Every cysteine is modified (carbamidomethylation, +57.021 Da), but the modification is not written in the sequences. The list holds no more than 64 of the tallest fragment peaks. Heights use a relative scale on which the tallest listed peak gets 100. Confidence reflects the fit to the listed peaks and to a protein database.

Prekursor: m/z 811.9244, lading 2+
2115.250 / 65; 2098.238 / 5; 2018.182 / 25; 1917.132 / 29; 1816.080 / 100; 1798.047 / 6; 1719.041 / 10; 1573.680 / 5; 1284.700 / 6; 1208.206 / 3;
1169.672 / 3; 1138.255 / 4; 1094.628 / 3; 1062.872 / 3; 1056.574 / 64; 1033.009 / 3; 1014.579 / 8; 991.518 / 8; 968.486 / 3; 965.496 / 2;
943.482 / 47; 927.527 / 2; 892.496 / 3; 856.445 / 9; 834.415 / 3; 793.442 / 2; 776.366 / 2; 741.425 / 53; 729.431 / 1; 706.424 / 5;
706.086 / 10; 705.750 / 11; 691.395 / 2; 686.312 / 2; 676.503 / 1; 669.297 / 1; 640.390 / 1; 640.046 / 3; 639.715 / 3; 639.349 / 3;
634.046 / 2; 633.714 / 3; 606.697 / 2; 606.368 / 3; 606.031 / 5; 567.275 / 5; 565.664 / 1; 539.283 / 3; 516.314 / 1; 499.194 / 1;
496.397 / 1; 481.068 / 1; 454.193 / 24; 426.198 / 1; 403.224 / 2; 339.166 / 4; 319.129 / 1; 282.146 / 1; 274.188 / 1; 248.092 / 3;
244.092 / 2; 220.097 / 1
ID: [Gln->pyro-Glu]-QVQDLLSDPQLEVR
Assignment confidence: 99%
Backbone bonds with an ion: 9 of 13 | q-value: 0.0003 | Organism: Physcomitrium patens | Precursor neutral mass: 1621.834 Da
Peak labels: 274.188 -> y2, 339.166 -> b3, 403.224 -> y3, 426.198 -> a4, 454.193 -> b4, 516.314 -> y4, 539.283 -> a5, 567.275 -> b5, 741.425 -> y6, 856.445 -> y7, 943.482 -> y8, 1056.574 -> y9, 1169.672 -> y10, 1284.700 -> y11

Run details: Sample species: Physcomitrium patens. Digestion of the proteins employed trypsin. Instrument: LTQ Orbitrap Velos.